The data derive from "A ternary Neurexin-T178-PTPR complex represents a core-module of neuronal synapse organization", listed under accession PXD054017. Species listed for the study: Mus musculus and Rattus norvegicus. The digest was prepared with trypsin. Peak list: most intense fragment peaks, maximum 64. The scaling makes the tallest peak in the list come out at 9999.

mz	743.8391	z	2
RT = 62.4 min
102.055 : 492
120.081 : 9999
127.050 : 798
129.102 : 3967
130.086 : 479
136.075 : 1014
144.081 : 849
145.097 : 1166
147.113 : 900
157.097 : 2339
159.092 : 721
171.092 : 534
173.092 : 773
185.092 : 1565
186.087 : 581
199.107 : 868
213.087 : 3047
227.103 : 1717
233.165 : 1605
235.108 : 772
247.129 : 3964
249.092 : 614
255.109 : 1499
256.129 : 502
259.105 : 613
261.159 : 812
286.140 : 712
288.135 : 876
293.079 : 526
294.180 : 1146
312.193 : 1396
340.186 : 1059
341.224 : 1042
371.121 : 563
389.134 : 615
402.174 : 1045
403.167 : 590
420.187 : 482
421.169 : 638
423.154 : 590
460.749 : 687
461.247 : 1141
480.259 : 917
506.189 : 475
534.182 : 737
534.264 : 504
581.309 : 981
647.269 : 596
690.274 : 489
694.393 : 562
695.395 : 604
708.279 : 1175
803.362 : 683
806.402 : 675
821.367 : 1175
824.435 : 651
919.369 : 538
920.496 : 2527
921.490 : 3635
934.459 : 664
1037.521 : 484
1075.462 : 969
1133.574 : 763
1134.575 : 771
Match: GVEGSDYINASFID
Posterior probability: 35%
Competing matches: GVEGSDYINASFLD - 35%
Measured neutral mass: 1485.664 Da
Annotation for the first candidate:
immonium E: 102.055
immonium F: 120.081
a2: 129.102
immonium Y: 136.075
b2: 157.097
y2: 247.129
b3: 286.140
int. NASF: 420.187
int. GSDY: 423.154
b7-H2O: 690.274
b7: 708.279
b8-H2O: 803.362
b8: 821.367
b11-H2O: 1075.462